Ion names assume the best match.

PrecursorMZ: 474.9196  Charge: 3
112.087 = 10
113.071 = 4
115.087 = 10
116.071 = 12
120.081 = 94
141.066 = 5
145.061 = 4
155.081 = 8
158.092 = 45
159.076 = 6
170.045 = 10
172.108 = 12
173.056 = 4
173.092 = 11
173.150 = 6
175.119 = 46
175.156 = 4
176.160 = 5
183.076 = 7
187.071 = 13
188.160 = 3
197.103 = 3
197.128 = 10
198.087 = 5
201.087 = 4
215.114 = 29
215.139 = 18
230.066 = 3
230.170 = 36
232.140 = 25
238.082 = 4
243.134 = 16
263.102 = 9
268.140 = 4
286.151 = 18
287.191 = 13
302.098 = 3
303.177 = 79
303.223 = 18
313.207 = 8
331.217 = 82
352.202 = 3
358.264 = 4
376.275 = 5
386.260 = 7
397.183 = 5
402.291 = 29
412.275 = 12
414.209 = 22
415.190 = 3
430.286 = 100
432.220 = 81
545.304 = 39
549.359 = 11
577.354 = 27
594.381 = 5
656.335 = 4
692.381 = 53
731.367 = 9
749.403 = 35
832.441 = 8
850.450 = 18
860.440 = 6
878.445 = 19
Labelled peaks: immonium R-NH3 112.087 | immonium F 120.081 | DG-CO internal 145.061 | y1-NH3 158.092 | GE-CO internal 159.076 | DG internal 173.056 | EA-CO internal 173.092 | y1 175.119 | EA-H2O internal 183.076 | GE internal 187.071 | EA internal 201.087 | y2-NH3 215.114 | EL-CO internal 215.139 | cleaved tag 230.170 | y2 232.140 | EL internal 243.134 | FD internal 263.102 | y3-NH3 286.151 | DGE internal 302.098 | y3 303.177 | a1 303.223 | b1 331.217 | a2 402.291 | b2-H2O 412.275 | y4-H2O 414.209 | y4-NH3 415.190 | b2 430.286 | y4 432.220 | y5 545.304 | a3 549.359 | b3 577.354 | y6-H2O 656.335 | b4 692.381 | y7 731.367 | b5 749.403 | a6 850.450 | b6-H2O 860.440 | b6 878.445
Best candidate: [+229.1629]-TVFDGELEAGR
Reliability: secure
Modifications: a TMT 6/10/11-plex tag on the N-terminus; Elemental formula: C59[13C]4H100N15[15N]O21; Calculated monoisotopic mass: 1421.7353 Da; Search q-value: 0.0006; Observed mass: 1421.737 Da; Termini: one end was not made by the enzyme; Order not shown by the fragments: none

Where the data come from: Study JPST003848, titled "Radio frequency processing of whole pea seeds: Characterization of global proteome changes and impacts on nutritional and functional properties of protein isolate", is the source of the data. Sample organism: Lathyrus oleraceus subsp. oleraceus. Sample details: material: seed protein isolate. Proteolysis: trypsin. Fragment spectra were generated by HCD and measured on Q Exactive.